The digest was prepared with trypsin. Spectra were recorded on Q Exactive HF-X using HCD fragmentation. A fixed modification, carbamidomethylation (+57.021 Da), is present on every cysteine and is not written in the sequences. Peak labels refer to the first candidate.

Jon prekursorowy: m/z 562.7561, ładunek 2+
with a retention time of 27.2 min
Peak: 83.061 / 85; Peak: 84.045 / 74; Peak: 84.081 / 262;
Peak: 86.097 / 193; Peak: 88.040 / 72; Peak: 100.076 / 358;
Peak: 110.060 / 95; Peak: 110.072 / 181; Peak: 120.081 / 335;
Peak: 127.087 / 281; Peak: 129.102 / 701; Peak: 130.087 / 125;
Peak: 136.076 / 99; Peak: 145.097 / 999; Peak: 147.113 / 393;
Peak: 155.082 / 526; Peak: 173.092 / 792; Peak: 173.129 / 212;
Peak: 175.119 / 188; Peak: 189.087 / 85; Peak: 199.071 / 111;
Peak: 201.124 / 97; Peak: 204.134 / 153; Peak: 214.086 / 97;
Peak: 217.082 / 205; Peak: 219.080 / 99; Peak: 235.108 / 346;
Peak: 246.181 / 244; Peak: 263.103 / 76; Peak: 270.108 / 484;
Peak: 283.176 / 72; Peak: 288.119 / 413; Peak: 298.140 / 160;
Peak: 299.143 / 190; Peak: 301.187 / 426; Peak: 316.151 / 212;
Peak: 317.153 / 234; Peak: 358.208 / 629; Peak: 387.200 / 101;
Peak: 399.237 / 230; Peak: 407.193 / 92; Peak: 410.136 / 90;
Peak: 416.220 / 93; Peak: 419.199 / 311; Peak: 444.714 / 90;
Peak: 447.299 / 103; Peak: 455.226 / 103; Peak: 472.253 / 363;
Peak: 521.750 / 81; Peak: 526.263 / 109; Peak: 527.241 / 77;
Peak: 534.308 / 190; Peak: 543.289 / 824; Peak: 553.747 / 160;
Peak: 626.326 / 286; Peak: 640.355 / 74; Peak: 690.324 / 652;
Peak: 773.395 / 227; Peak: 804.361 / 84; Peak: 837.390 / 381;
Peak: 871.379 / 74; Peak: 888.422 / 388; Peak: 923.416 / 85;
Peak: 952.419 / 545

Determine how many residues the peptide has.
Its length is 11 residues.

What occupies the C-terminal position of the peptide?
Lysine (K).

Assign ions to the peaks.
147.113 y1 +K
204.134 y2 +G
301.187 y3 +P
358.208 y4 +G
472.253 y5 +N
543.289 y6 +A
690.324 y7 +M(+15.99)
837.390 y8 +F
419.199 y8++
952.419 y9 +D
527.241 y10++ +T
173.092 b2 +AT
288.119 b3 +D
129.102 y1-H2O
130.087 y1-NH3
283.176 y3-H2O
455.226 y5-NH3
526.263 y6-NH3
626.326 y7-CH4SO
773.395 y8-CH4SO
387.200 y8-CH4SO++
888.422 y9-CH4SO
155.082 b2-H2O
270.108 b3-H2O
145.097 a2
553.747 precursor-H2O++
189.087 internal-TD-CO
199.071 internal-TD-H2O
217.082 internal-TD
219.080 internal-M(+15.99)A
235.108 internal-DF-CO
263.103 internal-DF
410.136 internal-DFM(+15.99)
84.081 imm(K-NH3)
88.040 imm(D)
120.081 imm(F)

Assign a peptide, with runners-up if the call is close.
1. ATDFM(+15.99)ANGPGK | secure